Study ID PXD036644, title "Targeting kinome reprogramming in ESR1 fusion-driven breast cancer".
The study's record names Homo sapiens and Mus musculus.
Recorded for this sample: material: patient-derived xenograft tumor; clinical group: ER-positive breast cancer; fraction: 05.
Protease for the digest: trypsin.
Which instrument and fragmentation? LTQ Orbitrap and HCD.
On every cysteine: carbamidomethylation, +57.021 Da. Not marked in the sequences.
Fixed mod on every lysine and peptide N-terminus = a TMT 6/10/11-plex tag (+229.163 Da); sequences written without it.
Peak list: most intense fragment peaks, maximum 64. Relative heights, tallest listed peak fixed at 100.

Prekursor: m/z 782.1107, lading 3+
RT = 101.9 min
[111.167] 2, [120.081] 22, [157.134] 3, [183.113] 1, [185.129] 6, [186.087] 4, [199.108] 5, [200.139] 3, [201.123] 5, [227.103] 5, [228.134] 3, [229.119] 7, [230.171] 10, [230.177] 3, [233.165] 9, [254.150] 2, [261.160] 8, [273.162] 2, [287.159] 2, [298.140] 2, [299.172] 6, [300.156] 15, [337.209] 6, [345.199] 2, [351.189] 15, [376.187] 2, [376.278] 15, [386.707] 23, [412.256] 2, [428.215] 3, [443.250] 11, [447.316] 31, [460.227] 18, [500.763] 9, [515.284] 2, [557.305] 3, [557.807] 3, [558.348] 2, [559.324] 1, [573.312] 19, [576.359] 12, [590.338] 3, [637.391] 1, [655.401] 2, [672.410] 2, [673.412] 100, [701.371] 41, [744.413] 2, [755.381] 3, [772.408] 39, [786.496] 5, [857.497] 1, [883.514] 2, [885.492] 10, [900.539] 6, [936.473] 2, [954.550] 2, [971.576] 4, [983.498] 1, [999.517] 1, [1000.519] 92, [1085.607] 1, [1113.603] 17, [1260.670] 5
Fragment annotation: y1 +K at 376.278 | y2 +A at 447.316 | y3 +E at 576.359 | y4 +P at 673.412 | y4²⁺ at 337.209 | y5 +L at 786.496 | y6 +N at 900.539 | y7 +A at 971.576 | b1 +D at 345.199 | b2 +D at 460.227 | b3 +I at 573.312 | b4 +Q at 701.371 | b5 +A at 772.408 | b6 +L at 885.492 | b7 +D at 1000.519 | b8 +I at 1113.603 | b9 +F at 1260.670 | y3-H2O at 558.348 | y4-H2O at 655.401 | y6-NH3 at 883.514 | y7-NH3 at 954.550 | b5-NH3 at 755.381 | b7-NH3 at 983.498 | a5 at 744.413 | a6 at 857.497 | a8 at 1085.607 | AL-CO internal at 157.134 | AL internal at 185.129 | AN internal at 186.087 | PE-CO internal at 199.108 | NL-CO internal at 200.139 | DI-CO internal at 201.123 | PE internal at 227.103 | NL internal at 228.134 | DI internal at 229.119 | IF-CO internal at 233.165 | IF internal at 261.160 | PEA internal at 298.140 | LAN internal at 299.172 | ALD internal at 300.156 | DIF internal at 376.187 | LANL internal at 412.256 | DIQA internal at 428.215 | F immonium at 120.081 | whole tag at 230.171
Best candidate: DDIQALDIFLANLPEAK
Estimated probability: 99%
Modifications: only the fixed ones; Molecular formula: C101[13C]8H176N22[15N]2O32; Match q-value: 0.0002; Protein's organism: Homo sapiens; Measured neutral mass: 2343.310 Da